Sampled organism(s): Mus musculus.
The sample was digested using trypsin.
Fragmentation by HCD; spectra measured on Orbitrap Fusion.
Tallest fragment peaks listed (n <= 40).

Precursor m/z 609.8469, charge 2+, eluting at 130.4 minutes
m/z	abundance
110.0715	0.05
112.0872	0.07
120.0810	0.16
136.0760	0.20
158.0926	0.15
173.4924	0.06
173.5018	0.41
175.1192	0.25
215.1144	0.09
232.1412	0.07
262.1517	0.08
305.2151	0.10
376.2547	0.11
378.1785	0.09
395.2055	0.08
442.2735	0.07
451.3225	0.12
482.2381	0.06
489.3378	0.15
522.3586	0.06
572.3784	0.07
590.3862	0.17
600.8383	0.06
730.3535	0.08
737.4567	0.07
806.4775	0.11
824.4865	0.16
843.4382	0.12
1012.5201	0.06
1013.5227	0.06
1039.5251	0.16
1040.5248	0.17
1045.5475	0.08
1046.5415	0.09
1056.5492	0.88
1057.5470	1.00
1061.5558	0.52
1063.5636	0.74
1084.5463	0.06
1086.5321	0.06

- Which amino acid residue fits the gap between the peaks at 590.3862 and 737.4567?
  Difference 147.0705, in line with phenylalanine (F) (residue mass 147.0684).

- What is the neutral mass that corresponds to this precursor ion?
  It comes to 1217.679 Da, via (m/z − 1.00728) × 2.

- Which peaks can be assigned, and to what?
  175.1192 y1+ +R, 232.1412 y2+ +G, 395.2055 y3+ +Y, 482.2381 y4+ +S, 730.3535 y6+ +TF, 843.4382 y7+ +L, 376.2547 b1+ +[TMTpro]-A, 489.3378 b2+ +L, 590.3862 b3+ +T, 737.4567 b4+ +F, 824.4865 b5+ +S, 158.0926 y1-NH3+, 215.1144 y2-NH3+, 378.1785 y3-NH3+, 572.3784 b3-H2O+, 806.4775 b5-H2O+, 600.8383 prec-H2O++, 112.0872 Imm-R-NH3, 120.0810 Imm-F, 136.0760 Imm-Y, 305.2151 tag ion

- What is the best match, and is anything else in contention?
  [TMTpro]-ALTFSYGR
Certainty: 99%

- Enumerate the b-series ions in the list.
  b1, b2, b3, b4 and b5.

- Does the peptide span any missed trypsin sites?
  No missed cleavages.

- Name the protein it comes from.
  Fructose-bisphosphate aldolase C (Aldoc, P05063), residues 297 to 304 (shared; other genes: 3).